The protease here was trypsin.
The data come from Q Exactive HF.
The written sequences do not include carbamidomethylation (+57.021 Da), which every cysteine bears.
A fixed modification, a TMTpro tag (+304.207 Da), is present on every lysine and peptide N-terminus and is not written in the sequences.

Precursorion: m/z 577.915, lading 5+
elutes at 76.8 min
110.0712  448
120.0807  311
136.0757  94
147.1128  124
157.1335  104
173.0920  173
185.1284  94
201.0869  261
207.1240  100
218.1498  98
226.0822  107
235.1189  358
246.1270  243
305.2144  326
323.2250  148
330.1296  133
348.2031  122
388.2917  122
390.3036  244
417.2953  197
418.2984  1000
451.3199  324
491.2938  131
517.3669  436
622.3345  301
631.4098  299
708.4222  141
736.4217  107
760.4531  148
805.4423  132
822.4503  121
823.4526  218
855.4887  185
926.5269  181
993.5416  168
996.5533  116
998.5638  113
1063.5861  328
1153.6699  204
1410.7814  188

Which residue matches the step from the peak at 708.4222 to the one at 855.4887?
Observed difference: 147.0665. Matching residue: phenylalanine (F). Residue mass: 147.0684.

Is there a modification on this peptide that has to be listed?
No, none.

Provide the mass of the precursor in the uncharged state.
2884.539 Da [(m/z − 1.00728) × 5].

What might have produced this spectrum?
#1 LVNECLAEELPHIHAFEQK | 0.99

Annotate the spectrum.
110.07 is immonium H; 120.08 is immonium F; 157.13 is LA-CO internal; 173.09 is AE-CO internal; 185.13 is LA internal; 201.09 is AE internal; 207.12 is PH-CO internal; 235.12 is PH internal; 305.21 is tag ion; 330.13 is AEE internal; 348.20 is LPH internal; 390.30 is a1; 418.30 is b1; 451.32 is y1; 517.37 is b2; 631.41 is b3; 708.42 is y3; 760.45 is b4; 855.49 is y4; 926.53 is y5; 1063.59 is y6; 1410.78 is y9

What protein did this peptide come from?
BolA-like protein 2 (Bola2, D4A9P7), residues 55 to 73; number of other genes with the same peptide: 1.

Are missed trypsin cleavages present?
The peptide contains none.